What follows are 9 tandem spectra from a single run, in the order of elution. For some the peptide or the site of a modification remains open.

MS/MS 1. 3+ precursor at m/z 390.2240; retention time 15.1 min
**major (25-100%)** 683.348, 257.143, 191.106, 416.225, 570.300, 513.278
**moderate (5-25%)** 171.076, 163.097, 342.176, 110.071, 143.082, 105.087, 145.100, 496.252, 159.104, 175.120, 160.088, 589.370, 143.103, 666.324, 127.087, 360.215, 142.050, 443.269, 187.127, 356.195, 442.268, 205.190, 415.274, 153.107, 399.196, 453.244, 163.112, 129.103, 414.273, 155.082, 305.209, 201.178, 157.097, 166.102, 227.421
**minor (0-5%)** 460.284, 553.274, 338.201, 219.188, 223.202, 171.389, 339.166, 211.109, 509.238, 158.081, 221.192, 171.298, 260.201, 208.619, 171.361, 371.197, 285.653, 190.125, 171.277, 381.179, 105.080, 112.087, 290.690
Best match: [+304.2054]-GHPGPPGSR isolated at M+3
Certainty: 0.80
Annotated peaks:
mz,ion
175.120,y1
160.088,y3++
416.225,y4
208.619,y4++
513.278,y5
257.143,y5++
570.300,y6
285.653,y6++
399.196,y4-NH3
496.252,y5-NH3
553.274,y6-NH3
339.166,int(PPGS)
110.071,imm. H
112.087,imm. R-NH3

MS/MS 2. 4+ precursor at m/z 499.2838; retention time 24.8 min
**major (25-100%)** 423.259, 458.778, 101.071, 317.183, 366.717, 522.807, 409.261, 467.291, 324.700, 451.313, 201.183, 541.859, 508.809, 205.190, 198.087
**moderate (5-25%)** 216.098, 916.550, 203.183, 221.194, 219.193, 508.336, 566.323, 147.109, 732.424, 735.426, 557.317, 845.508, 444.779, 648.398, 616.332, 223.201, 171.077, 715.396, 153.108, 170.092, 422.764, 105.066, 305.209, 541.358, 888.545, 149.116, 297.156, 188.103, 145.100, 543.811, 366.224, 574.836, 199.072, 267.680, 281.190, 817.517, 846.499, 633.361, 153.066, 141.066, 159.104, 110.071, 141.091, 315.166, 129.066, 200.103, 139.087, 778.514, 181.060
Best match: [+304.2054]-GRDVIAQSQSGT[-18.0106]GK[+304.2054]
Certainty: 0.80
Not ruled out: [+304.2054]-GRDVIAQSQS[-18.0106]GTGK[+304.2054] [0.05]
Annotated peaks for the first candidate:
mz,ion
451.313,y1
508.336,y2
648.398,y4
324.700,y4++
735.426,y5
633.361,b3
317.183,b3++
732.424,b4
366.717,b4++
845.508,b5
423.259,b5++
916.550,b6
458.778,b6++
522.807,b7++
566.323,b8++
616.332,b3-NH3
715.396,b4-NH3
557.317,b8-H2O++
817.517,a5
141.066,int(GT[-18.0106])
188.103,int(QS-CO)
198.087,int(GT[-18.0106]G)
200.103,int(AQ)
216.098,int(QS)
101.071,imm. Q
305.209,whole tag

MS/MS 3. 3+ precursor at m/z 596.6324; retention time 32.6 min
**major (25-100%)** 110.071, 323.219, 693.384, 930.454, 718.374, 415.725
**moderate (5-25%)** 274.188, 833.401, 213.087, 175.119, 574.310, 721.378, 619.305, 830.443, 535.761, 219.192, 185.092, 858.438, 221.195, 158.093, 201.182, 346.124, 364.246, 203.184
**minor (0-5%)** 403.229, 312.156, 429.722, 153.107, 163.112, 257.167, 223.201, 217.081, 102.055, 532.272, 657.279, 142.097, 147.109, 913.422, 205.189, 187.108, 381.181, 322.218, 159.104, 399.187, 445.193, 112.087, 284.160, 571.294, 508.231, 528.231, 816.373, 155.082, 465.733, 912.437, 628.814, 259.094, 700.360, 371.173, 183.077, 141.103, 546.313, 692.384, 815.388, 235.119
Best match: [+304.2054]-Q[-17.0265]ASFHPDVSEEVR
Certainty: 0.70
Annotated peaks:
mz,ion
175.119,y1
274.188,y2
403.229,y3
532.272,y4
619.305,y5
718.374,y6
833.401,y7
930.454,y8
465.733,y8++
574.310,b3
721.378,b4
858.438,b5
429.722,b5++
535.761,b7++
628.814,b9++
158.093,y1-NH3
700.360,y6-H2O
815.388,y7-H2O
816.373,y7-NH3
912.437,y8-H2O
913.422,y8-NH3
546.313,a3
693.384,a4
830.443,a5
185.092,int(PD-CO)
187.108,int(VS)
213.087,int(PD)
217.081,int(SE)
235.119,int(HP)
259.094,int(EE)
312.156,int(PDV)
346.124,int(SEE)
399.187,int(PDVS)
445.193,int(VSEE)
528.231,int(PDVSE)
102.055,imm. E
110.071,imm. H
112.087,imm. R-NH3

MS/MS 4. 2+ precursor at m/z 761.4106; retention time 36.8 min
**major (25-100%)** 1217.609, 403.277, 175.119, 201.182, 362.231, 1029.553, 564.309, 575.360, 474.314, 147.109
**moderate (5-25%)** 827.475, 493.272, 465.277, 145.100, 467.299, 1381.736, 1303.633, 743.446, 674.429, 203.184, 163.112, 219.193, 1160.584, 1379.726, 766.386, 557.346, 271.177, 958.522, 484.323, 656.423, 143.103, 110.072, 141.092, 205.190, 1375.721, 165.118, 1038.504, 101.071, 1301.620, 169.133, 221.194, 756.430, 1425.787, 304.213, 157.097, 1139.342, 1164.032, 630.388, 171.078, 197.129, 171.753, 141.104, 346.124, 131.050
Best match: [+304.2054]-GMAMAGQSPVLR
Certainty: 0.99
Modifications: an iTRAQ 8-plex tag on the N-terminus | Precursor mass error: -2.9 ppm | Matched intensity: 45% | Cleavages seen: 7 of 11 | Protein's organism: Capra hircus | Stretches of unproven order: G6-S8, P9-L11
Annotated peaks:
mz,ion
175.119,y1
484.323,y4
756.430,y7
827.475,y8
958.522,y9
1029.553,y10
1160.584,y11
362.231,b1
493.272,b2
564.309,b3
766.386,b5
1038.504,b8
271.177,y2-NH3
467.299,y4-NH3
1217.609,b10-NH3
465.277,a2
169.133,int(PV-CO)
197.129,int(PV)
101.071,imm. Q

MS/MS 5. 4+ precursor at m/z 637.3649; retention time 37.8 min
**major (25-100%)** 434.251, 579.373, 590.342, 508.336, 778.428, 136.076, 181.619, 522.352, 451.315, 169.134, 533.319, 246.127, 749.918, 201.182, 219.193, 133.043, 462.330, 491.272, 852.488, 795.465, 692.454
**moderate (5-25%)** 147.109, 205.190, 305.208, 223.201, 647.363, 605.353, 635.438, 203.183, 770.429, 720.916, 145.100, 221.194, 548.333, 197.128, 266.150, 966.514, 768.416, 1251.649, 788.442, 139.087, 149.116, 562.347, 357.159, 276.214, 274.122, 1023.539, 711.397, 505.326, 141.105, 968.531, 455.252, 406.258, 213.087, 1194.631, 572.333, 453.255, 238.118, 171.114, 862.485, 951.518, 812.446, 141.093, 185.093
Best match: unidentified

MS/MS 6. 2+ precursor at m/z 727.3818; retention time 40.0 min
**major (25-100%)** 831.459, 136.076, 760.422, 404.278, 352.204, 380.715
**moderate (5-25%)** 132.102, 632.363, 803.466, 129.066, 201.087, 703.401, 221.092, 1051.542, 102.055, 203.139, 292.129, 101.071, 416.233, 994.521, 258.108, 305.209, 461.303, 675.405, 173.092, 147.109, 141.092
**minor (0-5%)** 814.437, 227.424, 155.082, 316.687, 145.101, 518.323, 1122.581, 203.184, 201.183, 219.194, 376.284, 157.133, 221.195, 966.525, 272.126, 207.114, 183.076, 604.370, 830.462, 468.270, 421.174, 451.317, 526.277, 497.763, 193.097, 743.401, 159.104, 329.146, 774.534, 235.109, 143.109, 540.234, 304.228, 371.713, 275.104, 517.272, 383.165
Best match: [+304.2054]-VGGNAGAYGAEAL
Certainty: 0.99
Modifications: an iTRAQ 8-plex tag on the N-terminus | Precursor mass error: -1.7 ppm | Matched intensity: 79% | Cleavages seen: 12 of 12 | Stretches of unproven order: none
Annotated peaks:
mz,ion
132.102,y1
203.139,y2
404.278,b1
461.303,b2
518.323,b3
632.363,b4
703.401,b5
760.422,b6
831.459,b7
994.521,b8
1051.542,b9
1122.581,b10
743.401,b6-NH3
814.437,b7-NH3
376.284,a1
604.370,a4
675.405,a5
803.466,a7
966.525,a8
101.071,int(AG-CO)
129.066,int(AG)
173.092,int(AE-CO)
183.076,int(AE-H2O)
193.097,int(YG-CO)
201.087,int(AE)
207.114,int(AY-CO)
221.092,int(YG)
235.109,int(AY)
258.108,int(GAE)
292.129,int(GAY)
329.146,int(GAEA)
102.055,imm. E
136.076,imm. Y
305.209,whole tag

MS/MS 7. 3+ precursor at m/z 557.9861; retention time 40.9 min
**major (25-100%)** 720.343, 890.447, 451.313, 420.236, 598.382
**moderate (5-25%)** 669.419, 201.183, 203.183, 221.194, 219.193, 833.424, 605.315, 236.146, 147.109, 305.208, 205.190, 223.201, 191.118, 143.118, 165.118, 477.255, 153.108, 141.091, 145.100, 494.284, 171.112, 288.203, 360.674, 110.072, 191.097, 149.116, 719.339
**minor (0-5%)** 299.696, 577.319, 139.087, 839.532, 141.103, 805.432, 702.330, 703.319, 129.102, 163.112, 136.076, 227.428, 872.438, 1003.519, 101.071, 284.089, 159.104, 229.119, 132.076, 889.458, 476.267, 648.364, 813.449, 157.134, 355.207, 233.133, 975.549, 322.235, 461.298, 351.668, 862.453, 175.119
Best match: [+304.2054]-N[+0.9840]GQDLGIAFK[+304.2054]
Certainty: 0.99
Modifications: an iTRAQ 8-plex tag on the N-terminus, deamidation on N1 and an iTRAQ 8-plex tag on K10 | Precursor mass error: -5.3 ppm | Matched intensity: 60% | Cleavages seen: 9 of 9 | Stretches of unproven order: none
Annotated peaks:
mz,ion
451.313,y1
598.382,y2
299.696,y2++
669.419,y3
839.532,y5
420.236,b1
477.255,b2
605.315,b3
720.343,b4
833.424,b5
890.447,b6
1003.519,b7
702.330,b4-H2O
703.319,b4-NH3
872.438,b6-H2O
577.319,a3
805.432,a5
862.453,a6
143.118,int(LG-CO)
171.112,int(LG)
229.119,int(DL)
101.071,imm. Q
305.208,whole tag

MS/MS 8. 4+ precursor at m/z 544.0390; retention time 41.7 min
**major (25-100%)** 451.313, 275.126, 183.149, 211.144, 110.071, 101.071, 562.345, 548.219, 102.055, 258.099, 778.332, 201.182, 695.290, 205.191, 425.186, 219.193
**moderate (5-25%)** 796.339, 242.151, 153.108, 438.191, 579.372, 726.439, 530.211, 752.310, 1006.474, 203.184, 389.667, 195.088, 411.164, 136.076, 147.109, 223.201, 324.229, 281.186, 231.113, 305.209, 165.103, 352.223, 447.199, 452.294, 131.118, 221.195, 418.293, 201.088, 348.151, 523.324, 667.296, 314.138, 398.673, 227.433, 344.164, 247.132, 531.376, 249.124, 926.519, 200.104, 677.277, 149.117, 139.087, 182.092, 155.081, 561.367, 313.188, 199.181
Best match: HHGSEFTPLLQAEFQK[+304.2054]
Certainty: 0.99
Modifications: an iTRAQ 8-plex tag on K16 | Precursor mass error: -0.1 ppm | Matched intensity: 68% | Cleavages seen: 10 of 15 | Stretches of unproven order: G3-E5, L10-Q11, A12-E13
Annotated peaks:
mz,ion
451.313,y1
579.372,y2
726.439,y3
926.519,y5
275.126,b2
548.219,b5
695.290,b6
348.151,b6++
796.339,b7
398.673,b7++
447.199,b8++
1006.474,b9
561.367,y2-H2O
562.345,y2-NH3
314.138,b3-H2O
201.088,b4-H2O++
530.211,b5-H2O
677.277,b6-H2O
778.332,b7-H2O
389.667,b7-H2O++
438.191,b8-H2O++
247.132,a2
667.296,a6
183.149,int(PL-CO)
195.088,int(HG)
200.104,int(QA)
211.144,int(PL)
231.113,int(FT-H2O)
242.151,int(LQ)
249.124,int(FT)
313.188,int(LQA)
324.229,int(PLL)
411.164,int(HGSE)
523.324,int(PLLQA)
101.071,imm. Q
102.055,imm. E
110.071,imm. H

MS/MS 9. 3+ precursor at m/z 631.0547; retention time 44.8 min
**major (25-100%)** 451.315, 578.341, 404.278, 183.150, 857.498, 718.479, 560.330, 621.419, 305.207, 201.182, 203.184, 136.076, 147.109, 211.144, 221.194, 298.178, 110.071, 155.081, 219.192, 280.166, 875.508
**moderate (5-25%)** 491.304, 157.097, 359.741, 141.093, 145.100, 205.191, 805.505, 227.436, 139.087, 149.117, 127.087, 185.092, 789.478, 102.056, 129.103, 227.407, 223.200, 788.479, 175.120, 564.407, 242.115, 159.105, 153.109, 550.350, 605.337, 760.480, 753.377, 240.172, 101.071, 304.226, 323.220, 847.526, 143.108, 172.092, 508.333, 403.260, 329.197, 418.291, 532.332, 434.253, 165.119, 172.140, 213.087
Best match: [+304.2054]-VSSPLSPLSPGIK[+304.2054] isolated at M+1
Certainty: 0.99
Modifications: an iTRAQ 8-plex tag on the N-terminus and an iTRAQ 8-plex tag on K13 | Matched intensity: 41% | Cleavages seen: 10 of 12 | Stretches of unproven order: P4-L5, P7-L8
Annotated peaks:
mz,ion
451.315,y1
564.407,y2
621.419,y3
718.479,y4
359.741,y4++
805.505,y5
403.260,y5++
508.333,y7++
404.278,b1
491.304,b2
578.341,b3
788.479,b5
875.508,b6
560.330,b3-H2O
857.498,b6-H2O
550.350,a3
760.480,a5
242.115,int(SPG)
789.478,b5 isotope

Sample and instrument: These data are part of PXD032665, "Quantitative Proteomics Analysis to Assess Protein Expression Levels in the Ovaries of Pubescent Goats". The origin of the sample is Capra hircus. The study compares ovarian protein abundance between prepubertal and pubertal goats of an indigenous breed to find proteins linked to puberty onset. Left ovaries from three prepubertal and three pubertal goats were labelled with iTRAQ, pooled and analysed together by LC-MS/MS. Sample conditions: strain: Anhui white goat; material: ovary; itraq mix: prepubertal and pubertal ovaries. The enzyme used for digestion was trypsin. The instrument in this experiment was Q Exactive HF.